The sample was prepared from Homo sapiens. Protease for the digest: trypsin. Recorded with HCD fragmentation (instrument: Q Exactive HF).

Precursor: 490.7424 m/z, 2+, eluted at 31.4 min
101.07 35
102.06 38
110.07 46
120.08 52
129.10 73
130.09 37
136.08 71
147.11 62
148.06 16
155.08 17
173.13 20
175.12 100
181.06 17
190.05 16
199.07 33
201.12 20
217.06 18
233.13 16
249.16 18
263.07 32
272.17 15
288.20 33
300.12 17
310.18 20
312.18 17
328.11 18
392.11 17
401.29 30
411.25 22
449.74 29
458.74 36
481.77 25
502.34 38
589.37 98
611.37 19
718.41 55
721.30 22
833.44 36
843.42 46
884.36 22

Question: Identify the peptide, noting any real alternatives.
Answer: M[Oxidation]DESTLLR
Chance of being right: 0.99

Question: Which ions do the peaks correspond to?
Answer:
mz,ion
175.12,y1
288.20,y2
401.29,y3
502.34,y4
589.37,y5
718.41,y6
833.44,y7
263.07,b2
392.11,b3
199.07,b2-CH4SO
328.11,b3-CH4SO
458.74,prec-CH4SO++
102.06,E immonium